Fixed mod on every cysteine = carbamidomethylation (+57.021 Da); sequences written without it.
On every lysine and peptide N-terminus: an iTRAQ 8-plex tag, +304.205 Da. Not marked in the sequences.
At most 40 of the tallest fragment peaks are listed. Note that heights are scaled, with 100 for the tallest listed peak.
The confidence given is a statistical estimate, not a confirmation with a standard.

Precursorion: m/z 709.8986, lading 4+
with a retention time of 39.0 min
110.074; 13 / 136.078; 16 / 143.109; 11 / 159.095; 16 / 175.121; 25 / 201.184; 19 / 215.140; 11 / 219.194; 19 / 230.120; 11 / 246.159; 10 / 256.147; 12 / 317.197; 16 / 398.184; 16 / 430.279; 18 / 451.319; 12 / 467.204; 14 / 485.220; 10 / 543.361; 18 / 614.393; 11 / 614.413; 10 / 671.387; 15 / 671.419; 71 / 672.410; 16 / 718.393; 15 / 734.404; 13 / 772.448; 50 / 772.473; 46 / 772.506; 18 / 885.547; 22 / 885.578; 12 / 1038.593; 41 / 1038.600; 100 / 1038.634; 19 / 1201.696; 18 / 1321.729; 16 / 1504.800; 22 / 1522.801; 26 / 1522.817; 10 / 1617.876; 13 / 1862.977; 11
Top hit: GKEDPWNSITSGALTGAILAAR (99%)
Modified residues: only the fixed ones | Explained intensity: 56% | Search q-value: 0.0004 | Precursor neutral mass: 2835.565 Da | Residues whose order the peaks leave open: G1-D4, P5-W6, T10-A13
Matched peaks:
110.074; 13 "none" / 136.078; 16 "none" / 143.109; 11 "none" / 159.095; 16 "none" / 175.121; 25 "y1" / 201.184; 19 "none" / 215.140; 11 "internal-IT" / 219.194; 19 "none" / 230.120; 11 "none" / 246.159; 10 "y2" / 256.147; 12 "none" / 317.197; 16 "y3" / 398.184; 16 "internal-PWN" / 430.279; 18 "y4" / 451.319; 12 "none" / 467.204; 14 "none" / 485.220; 10 "none" / 543.361; 18 "y5" / 614.393; 11 "y6" / 614.413; 10 "none" / 671.387; 15 "none" / 671.419; 71 "y7" / 672.410; 16 "none" / 718.393; 15 "b7^2+" / 734.404; 13 "none" / 772.448; 50 "none" / 772.473; 46 "y8" / 772.506; 18 "none" / 885.547; 22 "y9" / 885.578; 12 "none" / 1038.593; 41 "none" / 1038.600; 100 "b4" / 1038.634; 19 "none" / 1201.696; 18 "y13" / 1321.729; 16 "b6" / 1504.800; 22 "b8-H2O" / 1522.801; 26 "none" / 1522.817; 10 "b8" / 1617.876; 13 "b9-H2O" / 1862.977; 11 "b12-H2O"

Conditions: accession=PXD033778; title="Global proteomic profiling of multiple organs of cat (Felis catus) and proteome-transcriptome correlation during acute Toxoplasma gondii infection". This one is from Felis catus. Sample details: time: 7 days post-infection. Enzyme used for proteolysis: trypsin. Mass spectrometer used: TripleTOF 5600.